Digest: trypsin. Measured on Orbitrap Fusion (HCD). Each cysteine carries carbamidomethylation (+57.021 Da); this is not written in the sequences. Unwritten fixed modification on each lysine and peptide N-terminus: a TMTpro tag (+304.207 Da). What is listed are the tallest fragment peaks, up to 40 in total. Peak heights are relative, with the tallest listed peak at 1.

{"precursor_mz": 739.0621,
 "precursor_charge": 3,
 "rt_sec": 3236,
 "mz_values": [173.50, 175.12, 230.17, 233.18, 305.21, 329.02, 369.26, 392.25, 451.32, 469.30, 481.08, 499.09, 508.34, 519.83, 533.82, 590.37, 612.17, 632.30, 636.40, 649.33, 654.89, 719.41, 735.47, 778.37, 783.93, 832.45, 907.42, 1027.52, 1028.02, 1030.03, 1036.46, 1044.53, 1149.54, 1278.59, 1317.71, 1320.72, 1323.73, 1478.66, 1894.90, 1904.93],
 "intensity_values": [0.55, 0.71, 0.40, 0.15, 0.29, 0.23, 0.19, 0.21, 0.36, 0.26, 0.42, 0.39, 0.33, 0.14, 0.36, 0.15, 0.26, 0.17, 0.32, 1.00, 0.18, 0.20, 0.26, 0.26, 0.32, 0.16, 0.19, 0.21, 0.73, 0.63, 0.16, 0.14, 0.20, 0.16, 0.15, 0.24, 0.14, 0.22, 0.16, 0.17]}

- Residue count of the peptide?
  Peptide length = 13 residues.

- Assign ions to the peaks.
  - y1, 175.12
- y5, 649.33
- y6, 778.37
- y7, 907.42
- y8, 1036.46
- y9, 1149.54
- y10, 1278.59
- y12, 1478.66
- b1++, 369.26
- b3++, 469.30
- b4++, 533.82
- b5++, 590.37
- b6++, 654.89
- b7++, 719.41
- b8++, 783.93
- b9++, 832.45
- y5-NH3, 632.30
- whole tag, 305.21

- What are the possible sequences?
  KAEELEEEPFTER, probability 0.99

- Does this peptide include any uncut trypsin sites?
  Yes: after K1 (1 in all).